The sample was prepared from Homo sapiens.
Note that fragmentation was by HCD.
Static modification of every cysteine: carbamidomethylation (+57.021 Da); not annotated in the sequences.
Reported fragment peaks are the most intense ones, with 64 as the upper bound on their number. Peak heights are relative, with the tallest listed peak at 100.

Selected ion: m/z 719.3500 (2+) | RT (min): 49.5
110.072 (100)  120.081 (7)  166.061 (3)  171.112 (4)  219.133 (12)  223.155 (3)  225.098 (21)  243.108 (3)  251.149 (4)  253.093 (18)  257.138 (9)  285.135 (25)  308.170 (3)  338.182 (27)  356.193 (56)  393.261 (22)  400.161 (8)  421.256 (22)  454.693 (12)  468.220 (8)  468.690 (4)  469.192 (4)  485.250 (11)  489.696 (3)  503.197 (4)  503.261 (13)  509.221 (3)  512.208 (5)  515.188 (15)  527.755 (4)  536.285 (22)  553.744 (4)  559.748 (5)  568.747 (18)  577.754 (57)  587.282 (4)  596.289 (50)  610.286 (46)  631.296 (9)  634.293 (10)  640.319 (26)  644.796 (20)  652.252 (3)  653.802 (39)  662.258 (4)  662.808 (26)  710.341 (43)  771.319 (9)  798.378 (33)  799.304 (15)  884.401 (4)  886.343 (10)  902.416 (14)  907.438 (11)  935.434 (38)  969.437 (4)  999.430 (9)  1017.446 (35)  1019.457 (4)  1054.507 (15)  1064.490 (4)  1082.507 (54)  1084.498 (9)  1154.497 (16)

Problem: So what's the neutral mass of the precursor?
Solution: Taking the proton mass 1.00728 off the m/z and then multiplying by 2 gives 1436.685 Da.

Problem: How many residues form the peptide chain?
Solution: The peptide has 12 residues.

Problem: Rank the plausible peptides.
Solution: {"LGLHDFDHFHSL": "confident, 99%"}

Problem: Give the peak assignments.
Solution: y2 at 219.133 | y3 at 356.193 | y4 at 503.261 | y5 at 640.319 | y7 at 902.416 | y8 at 1017.446 | y8++ at 509.221 | y9 at 1154.497 | y9++ at 577.754 | y10++ at 634.293 | y11++ at 662.808 | b2 at 171.112 | b4 at 421.256 | b5 at 536.285 | b7 at 798.378 | b8 at 935.434 | b8++ at 468.220 | b9 at 1082.507 | b10++ at 610.286 | b11++ at 653.802 | y3-H2O at 338.182 | y4-H2O at 485.250 | y7-H2O at 884.401 | y8-H2O at 999.430 | y9-H2O++ at 568.747 | b9-H2O at 1064.490 | b11-H2O++ at 644.796 | a4 at 393.261 | a8 at 907.438 | a9 at 1054.507 | p-H2O++ at 710.341 | int. LH-CO at 223.155 | int. HS at 225.098 | int. LH at 251.149 | int. HD at 253.093 | int. HF-CO at 257.138 | int. HF at 285.135 | int. GLH at 308.170 | int. HDF at 400.161 | int. HDFD at 515.188 | immonium H at 110.072 | immonium F at 120.081

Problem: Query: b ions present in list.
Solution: b2, b4, b5, b7, b8, b9, b10 and b11.

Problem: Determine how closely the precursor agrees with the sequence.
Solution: By calculation the m/z is 719.3491, which means an error of +1.2 ppm.

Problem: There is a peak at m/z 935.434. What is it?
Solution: m/z 935.434: b8, the first 8 residues (LGLHDFDH), charge 1+.

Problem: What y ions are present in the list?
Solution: y2, y3, y4, y5, y7, y8, y9, y10 and y11.